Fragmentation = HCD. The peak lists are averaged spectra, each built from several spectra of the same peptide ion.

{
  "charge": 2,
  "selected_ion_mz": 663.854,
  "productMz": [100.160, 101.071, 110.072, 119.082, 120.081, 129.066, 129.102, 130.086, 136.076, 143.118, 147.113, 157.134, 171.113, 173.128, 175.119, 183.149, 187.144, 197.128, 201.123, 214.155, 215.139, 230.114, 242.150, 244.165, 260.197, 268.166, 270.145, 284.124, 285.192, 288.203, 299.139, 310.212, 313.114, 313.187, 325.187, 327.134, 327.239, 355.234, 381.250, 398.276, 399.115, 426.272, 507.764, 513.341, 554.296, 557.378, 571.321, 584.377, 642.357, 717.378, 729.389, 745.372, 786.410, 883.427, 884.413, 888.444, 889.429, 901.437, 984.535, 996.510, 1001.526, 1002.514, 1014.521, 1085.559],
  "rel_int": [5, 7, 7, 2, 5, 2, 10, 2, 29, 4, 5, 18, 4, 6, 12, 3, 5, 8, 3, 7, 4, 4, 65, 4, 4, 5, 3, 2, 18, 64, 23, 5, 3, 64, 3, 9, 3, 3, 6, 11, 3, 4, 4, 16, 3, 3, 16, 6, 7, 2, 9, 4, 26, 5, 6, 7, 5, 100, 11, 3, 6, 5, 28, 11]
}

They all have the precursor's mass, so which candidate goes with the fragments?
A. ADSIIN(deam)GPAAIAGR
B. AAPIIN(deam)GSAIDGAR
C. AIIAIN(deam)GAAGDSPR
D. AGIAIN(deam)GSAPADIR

Candidate D, AGIAIN(deam)GSAPADIR.

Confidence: almost certain
Marked peaks: a2 (101.071) | b2 (129.066) | internal GI-CO (143.118) | internal GI (171.113) | y1 (175.119) | a3 (214.155) | b3 (242.150) | internal PAD (284.124) | a4 (285.192) | y2 (288.203) | b4 (313.187) | internal GIAI (355.234) | a5 (398.276) | b5 (426.272) | y10++ (507.764) | y5-NH3 (554.296) | y5 (571.321) | y6 (642.357) | y7 (729.389) | y8 (786.410) | y9-H2O (883.427) | y9-NH3 (884.413) | y9 (901.437) | y10-H2O (996.510) | y10 (1014.521) | y11 (1085.559)